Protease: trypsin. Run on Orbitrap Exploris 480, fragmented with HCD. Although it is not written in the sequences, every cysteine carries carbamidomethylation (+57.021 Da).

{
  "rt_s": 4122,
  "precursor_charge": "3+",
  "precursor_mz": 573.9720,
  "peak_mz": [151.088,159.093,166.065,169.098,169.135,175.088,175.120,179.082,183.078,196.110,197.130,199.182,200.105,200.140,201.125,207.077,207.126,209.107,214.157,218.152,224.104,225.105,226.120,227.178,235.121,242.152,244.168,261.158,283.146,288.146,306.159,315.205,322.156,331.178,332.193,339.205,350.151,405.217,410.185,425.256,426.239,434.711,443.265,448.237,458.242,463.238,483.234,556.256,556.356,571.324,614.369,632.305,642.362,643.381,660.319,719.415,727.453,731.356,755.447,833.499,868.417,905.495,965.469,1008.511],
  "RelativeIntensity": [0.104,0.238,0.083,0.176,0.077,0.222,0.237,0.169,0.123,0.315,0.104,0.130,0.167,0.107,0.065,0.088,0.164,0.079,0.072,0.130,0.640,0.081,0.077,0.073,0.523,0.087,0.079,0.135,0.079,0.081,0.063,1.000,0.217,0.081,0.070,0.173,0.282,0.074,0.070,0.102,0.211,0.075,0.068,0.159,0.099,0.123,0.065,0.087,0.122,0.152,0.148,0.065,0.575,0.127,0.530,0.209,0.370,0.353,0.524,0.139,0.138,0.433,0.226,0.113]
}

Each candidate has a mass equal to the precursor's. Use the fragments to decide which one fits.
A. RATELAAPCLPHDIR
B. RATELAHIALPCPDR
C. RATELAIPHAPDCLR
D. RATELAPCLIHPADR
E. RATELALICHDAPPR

(C)
Matched fragment ions of the b and y series: 4 for A, 4 for B, 12 for C, 4 for D and 7 for E.

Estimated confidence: confident, 99%
Identified fragments: 175.12 y1, 448.24 y3, 660.32 y5, 731.36 y6, 868.42 y7, 434.71 y7++, 965.47 y8, 483.23 y8++, 458.24 b4, 571.32 b5, 642.36 b6, 755.45 b7, 614.37 a6, 727.45 a7, 306.16 internal PHA